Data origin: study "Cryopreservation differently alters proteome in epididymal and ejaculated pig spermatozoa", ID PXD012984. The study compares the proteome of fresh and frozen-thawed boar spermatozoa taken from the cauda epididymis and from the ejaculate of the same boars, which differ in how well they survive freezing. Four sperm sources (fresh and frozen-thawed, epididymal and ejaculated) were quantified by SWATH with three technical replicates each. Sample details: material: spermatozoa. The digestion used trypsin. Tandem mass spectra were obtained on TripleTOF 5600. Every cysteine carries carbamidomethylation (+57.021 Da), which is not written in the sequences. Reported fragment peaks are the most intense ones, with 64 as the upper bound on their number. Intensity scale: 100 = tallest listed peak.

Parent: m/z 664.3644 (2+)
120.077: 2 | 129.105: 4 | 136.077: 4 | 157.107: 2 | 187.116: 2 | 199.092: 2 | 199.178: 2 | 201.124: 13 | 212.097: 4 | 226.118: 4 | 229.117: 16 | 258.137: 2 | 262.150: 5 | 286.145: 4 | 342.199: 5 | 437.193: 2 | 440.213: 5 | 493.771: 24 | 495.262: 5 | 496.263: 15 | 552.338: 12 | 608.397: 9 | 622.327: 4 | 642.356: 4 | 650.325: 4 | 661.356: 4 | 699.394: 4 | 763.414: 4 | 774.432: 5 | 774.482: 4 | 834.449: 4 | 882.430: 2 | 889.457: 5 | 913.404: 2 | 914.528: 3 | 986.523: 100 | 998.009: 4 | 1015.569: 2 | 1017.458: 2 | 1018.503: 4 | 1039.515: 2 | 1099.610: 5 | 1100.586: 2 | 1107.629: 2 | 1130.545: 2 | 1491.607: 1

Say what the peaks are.
262.150 = y(2) | 661.356 = y(6) | 774.432 = y(7) | 889.457 = y(8) | 986.523 = y(9) | 493.771 = y(9)++ | 1099.610 = y(10) | 229.117 = b(2) | 342.199 = b(3) | 157.107 = y(1)-H2O | 201.124 = a(2) | 440.213 = internal-PDLN

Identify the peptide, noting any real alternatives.
DLLPDLNTIASR (confidence 99%)

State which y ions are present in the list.
y2, y6, y7, y8, y9 and y10.